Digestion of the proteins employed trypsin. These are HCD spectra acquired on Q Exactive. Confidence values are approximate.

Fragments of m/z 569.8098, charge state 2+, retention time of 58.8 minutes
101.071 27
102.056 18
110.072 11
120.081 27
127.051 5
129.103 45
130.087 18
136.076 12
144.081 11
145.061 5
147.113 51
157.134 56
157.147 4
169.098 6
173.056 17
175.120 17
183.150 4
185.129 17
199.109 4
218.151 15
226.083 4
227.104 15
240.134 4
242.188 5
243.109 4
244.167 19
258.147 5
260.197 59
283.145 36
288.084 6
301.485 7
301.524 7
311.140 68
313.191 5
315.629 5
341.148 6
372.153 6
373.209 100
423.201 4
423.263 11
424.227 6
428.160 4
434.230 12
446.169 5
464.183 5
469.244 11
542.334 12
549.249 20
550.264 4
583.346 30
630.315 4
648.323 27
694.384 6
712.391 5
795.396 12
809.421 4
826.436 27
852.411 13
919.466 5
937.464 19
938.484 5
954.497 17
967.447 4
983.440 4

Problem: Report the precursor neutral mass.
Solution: Taking the proton mass 1.00728 off the m/z and then multiplying by 2 gives 1137.605 Da.

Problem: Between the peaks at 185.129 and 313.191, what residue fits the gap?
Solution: A difference of 128.062 is observed; it matches glutamine (Q), residue mass 128.059.

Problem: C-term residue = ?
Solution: K = lysine.

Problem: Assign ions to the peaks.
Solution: {"y1": 147.113, "y3": 373.209, "y5": 583.346, "y6": 712.391, "y7": 826.436, "y8": 954.497, "b2": 185.129, "b3": 313.191, "y1-H2O": 129.103, "y1-NH3": 130.087, "y2-H2O": 258.147, "y6-H2O": 694.384, "y8-NH3": 937.464, "y8-NH3²⁺": 469.244, "a2": 157.134, "NEP internal": 341.148, "QNE internal": 372.153, "imm. Q": 101.071, "imm. E": 102.056}

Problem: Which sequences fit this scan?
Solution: ALQNEPIPEK
ID confidence: 0.99

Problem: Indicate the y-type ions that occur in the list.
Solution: y1, y3, y5, y6, y7 and y8.

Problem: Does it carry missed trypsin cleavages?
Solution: No site was missed.

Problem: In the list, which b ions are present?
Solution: b2 and b3.

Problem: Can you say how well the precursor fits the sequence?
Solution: Calculation gives m/z 569.8088, hence an error of +1.8 ppm.